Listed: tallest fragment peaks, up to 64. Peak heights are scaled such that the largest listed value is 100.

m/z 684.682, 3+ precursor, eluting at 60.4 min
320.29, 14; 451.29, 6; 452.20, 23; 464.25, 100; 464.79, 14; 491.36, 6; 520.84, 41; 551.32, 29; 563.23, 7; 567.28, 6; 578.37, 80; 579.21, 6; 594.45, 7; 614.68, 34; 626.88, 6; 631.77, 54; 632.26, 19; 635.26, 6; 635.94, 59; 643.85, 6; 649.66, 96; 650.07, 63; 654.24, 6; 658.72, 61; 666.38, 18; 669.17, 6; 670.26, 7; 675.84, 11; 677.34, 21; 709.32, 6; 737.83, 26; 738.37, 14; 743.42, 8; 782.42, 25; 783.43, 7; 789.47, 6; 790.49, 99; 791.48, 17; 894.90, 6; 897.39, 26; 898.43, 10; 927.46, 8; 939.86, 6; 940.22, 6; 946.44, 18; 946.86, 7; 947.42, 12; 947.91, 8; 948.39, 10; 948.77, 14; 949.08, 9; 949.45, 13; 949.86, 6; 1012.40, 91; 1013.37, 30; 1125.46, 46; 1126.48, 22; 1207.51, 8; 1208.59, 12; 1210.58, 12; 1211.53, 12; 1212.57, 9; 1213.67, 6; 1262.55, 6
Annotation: 567.28 = y5+, 782.42 = y7+ +SQ, 897.39 = y8+ +D, 1012.40 = y9+ +N(+0.98), 1125.46 = y10+ +I, 563.23 = y10++, 1262.55 = y11+ +H, 631.77 = y11++, 737.83 = y13++ +VL, 677.34 = b4+, 790.49 = b5+ +L, 927.46 = b6+ +H, 464.25 = b6++, 520.84 = b7++ +I, 635.94 = b9++ +N(+0.98)D, 743.42 = b11++ +SQ, 626.88 = b9-H2O++, 894.90 = b14-H2O++, 578.37 = b8++ or b3+, 783.43 = y7+ isotope, 791.48 = b5+ isotope, 898.43 = y8+ isotope, 1013.37 = y9+ isotope, 1126.48 = y10+ isotope
Sequence: (+304.21)-TGDVLHIN(+0.98)DSQYSAAR (0.95)
Molecular formula: C81[13C]7H139N23[15N]2O31 | Theoretical neutral mass: 2051.0244 Da | Explained intensity: 56% | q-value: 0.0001 | Species: Streptomyces formicae | Residues whose order the peaks leave open: T1-D3, S10-Q11, Y12-R16

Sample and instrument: The specimen is from Streptomyces formicae. Sample details: material: whole-cell biomass; medium: SFM agar; time: 5 days growth. Peptides were generated by digestion with trypsin. The fragmentation method was CID, and the measurements were made on Orbitrap Eclipse. Low-resolution MS/MS; allow 0.5 m/z on fragment masses.